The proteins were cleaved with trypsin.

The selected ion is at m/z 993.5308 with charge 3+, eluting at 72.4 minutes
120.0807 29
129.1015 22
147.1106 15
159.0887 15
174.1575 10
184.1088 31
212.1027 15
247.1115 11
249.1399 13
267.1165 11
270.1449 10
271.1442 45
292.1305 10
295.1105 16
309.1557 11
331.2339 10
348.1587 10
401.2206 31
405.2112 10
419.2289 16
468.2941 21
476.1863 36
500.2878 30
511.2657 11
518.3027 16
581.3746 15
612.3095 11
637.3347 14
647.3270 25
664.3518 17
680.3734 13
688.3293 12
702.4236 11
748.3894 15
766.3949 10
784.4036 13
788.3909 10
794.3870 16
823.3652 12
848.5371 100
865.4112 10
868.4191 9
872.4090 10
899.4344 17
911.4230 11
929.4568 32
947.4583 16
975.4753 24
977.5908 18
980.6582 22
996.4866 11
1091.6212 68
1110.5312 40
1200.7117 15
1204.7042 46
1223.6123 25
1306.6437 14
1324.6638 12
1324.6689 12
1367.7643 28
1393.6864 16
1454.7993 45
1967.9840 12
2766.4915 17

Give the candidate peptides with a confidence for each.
{"NPPILETTEDLTSLSYLNEPAVLHAIK": 0.99}

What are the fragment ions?
147.11 y1, 331.23 y3, 468.29 y4, 581.37 y5, 848.54 y8, 1091.62 y10, 1204.70 y11, 1367.76 y12, 1454.80 y13, 212.10 b2, 309.16 b3, 1110.53 b10, 1223.61 b11, 1324.66 b12, 1324.67 b24^2, 129.10 y1-18, 292.13 b3-17, 405.21 b4-17, 518.30 b5-17, 748.39 b7-17, 1306.64 b12-18, 1393.69 b13-18, 184.11 a2

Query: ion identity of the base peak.
Ion y8 is the peak at m/z 848.5371: the last 8 residues (PAVLHAIK), charge 1+.